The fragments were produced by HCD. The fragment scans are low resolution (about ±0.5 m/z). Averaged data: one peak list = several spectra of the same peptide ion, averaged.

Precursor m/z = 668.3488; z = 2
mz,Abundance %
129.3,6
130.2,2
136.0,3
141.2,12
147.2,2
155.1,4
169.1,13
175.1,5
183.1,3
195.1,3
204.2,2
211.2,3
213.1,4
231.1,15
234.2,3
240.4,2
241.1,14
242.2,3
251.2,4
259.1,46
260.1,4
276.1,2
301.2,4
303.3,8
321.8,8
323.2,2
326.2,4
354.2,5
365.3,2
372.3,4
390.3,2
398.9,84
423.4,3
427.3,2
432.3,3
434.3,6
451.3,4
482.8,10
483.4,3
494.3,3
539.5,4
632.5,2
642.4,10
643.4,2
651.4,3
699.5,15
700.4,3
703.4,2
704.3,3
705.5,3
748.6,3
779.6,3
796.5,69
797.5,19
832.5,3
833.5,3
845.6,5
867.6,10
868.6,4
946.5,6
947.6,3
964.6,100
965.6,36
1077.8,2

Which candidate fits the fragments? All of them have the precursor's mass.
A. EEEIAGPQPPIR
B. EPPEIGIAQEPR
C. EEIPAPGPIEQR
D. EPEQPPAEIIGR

EEIPAPGPIEQR, choice C. Count of matched b and y ions: 6 for A, 1 for B, 15 for C and 1 for D.

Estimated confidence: near certain
What each peak is: 175.1 y1; 231.1 a2; 241.1 b2-H2O; 259.1 b2; 303.3 y2; 354.2 b3-H2O; 372.3 b3; 398.9 y7(2+); 432.3 y3; 434.3 y8(2+); 451.3 b4-H2O; 482.8 y9(2+); 539.5 y10(2+); 642.4 y5; 643.4 y5 M+1; 699.5 y6; 700.4 y6 M+1; 796.5 y7; 797.5 y7 M+1; 867.6 y8; 868.6 y8 M+1; 946.5 y9-H2O; 964.6 y9; 965.6 y9 M+1; 1077.8 y10